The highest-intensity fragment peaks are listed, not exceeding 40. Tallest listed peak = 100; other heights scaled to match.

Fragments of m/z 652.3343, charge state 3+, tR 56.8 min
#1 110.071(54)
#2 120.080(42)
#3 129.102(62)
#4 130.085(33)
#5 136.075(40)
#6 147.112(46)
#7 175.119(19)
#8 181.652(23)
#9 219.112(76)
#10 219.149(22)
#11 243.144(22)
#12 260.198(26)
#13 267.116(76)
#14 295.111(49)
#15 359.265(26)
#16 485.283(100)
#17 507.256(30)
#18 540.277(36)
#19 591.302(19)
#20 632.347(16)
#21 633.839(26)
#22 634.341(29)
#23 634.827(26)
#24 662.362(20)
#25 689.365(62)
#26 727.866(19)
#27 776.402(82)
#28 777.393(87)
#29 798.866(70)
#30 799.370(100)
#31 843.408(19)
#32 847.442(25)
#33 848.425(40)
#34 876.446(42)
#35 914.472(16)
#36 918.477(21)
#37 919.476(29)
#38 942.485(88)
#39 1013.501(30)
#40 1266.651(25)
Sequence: KGPAFGMPGVHVDGMDVLK
Confidence: high
Monoisotopic mass: 1953.9805 Da | Intensity explained: 59% | Cleavages seen: 10 of 18
Identified fragments:
#1 110.071(54) imm(H)
#2 120.080(42) imm(F)
#3 129.102(62) y1-H2O
#4 130.085(33) y1-NH3
#5 136.075(40) ?
#6 147.112(46) y1
#7 175.119(19) ?
#8 181.652(23) ?
#9 219.112(76) internal-AF
#10 219.149(22) ?
#11 243.144(22) ?
#12 260.198(26) y2
#13 267.116(76) ?
#14 295.111(49) ?
#15 359.265(26) y3
#16 485.283(100) ?
#17 507.256(30) y9^2
#18 540.277(36) b11^2
#19 591.302(19) ?
#20 632.347(16) ?
#21 633.839(26) y12^2
#22 634.341(29) y12^2+i
#23 634.827(26) ?
#24 662.362(20) y6
#25 689.365(62) ?
#26 727.866(19) y14^2
#27 776.402(82) ?
#28 777.393(87) y7
#29 798.866(70) b16^2
#30 799.370(100) b16^2+i
#31 843.408(19) b9
#32 847.442(25) ?
#33 848.425(40) ?
#34 876.446(42) y8
#35 914.472(16) ?
#36 918.477(21) ?
#37 919.476(29) ?
#38 942.485(88) b10
#39 1013.501(30) y9
#40 1266.651(25) y12

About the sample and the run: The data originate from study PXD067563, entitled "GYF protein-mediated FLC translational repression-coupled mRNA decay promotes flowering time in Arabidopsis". Sample species: Arabidopsis thaliana. Sample details: material: seedlings; time: 1 week old; genotype: wild type; treatment: GFP-Trap pull-down; extract: GFP-Trap immunoprecipitate, on-bead digest. Digestion enzyme: trypsin. The peptide ions were fragmented by HCD; the mass spectrometer was Orbitrap Eclipse.